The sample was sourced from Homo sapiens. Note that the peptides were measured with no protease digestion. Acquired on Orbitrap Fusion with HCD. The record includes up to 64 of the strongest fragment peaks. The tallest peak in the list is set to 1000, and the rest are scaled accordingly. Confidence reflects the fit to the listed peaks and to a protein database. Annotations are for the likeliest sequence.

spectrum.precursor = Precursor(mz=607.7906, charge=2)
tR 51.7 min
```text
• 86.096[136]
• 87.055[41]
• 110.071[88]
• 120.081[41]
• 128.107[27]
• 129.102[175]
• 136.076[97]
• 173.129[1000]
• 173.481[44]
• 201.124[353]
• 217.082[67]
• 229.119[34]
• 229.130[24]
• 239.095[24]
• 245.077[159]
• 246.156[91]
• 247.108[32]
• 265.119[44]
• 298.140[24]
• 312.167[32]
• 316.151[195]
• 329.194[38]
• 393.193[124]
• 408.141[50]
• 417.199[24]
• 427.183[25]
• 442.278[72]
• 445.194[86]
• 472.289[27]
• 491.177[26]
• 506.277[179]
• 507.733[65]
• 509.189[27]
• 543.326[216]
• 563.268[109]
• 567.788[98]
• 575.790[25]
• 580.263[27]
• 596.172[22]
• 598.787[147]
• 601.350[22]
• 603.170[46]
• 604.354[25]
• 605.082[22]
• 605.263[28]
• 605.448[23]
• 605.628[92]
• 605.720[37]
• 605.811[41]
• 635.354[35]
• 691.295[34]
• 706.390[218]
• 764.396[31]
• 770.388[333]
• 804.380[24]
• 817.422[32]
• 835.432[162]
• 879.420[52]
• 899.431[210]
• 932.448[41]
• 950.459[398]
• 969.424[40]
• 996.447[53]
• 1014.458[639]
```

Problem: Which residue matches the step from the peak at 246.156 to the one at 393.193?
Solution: With a residue mass of 147.035, methionine (M) with oxidation matches the gap of 147.037.

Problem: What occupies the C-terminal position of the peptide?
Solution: Alanine, written A.

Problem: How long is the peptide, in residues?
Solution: Its length is 10 residues.

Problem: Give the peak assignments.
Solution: y2 +RA (246.156) | y3 +M[Oxidation] (393.193) | y4 +L (506.277) | y6 +YT (770.388) | y7 +E (899.431) | y8 +D (1014.458) | y8(2+) (507.733) | b2 +SL (201.124) | b3 +D (316.151) | b4 +E (445.194) | b8 (969.424) | b9(2+) +R (563.268) | y2-NH3 (229.130) | y3-CH4SO (329.194) | y4-CH4SO (442.278) | y5-CH4SO (543.326) | y6-CH4SO (706.390) | y7-CH4SO (835.432) | y8-CH4SO (950.459) | y8-H2O (996.447) | b3-H2O (298.140) | b4-H2O (427.183) | b6-H2O (691.295) | b7-H2O (804.380) | a2 (173.129) | a4 (417.199) | precursor-CH4SO(2+) (575.790) | precursor-H2O(2+) (598.787) | int DE-CO (217.082) | int LD (229.119) | int DE (245.077) | int YT-H2O (247.108) | int YT (265.119) | int DEY (408.141) | int DEYT (509.189) | immonium L/I (86.096) | immonium Y (136.076)

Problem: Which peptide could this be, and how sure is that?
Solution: SLDEYTLM[Oxidation]RA
Confidence in the match: 0.99
Alternative assignments: n/a

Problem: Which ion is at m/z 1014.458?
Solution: m/z 1014.458, ion y8, the last 8 residues (DEYTLMRA), charge 1+.

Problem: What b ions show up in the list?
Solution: b2, b3, b4, b8 and b9.

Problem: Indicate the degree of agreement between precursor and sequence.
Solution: Calculated m/z 607.7897 implies an error of +1.4 ppm.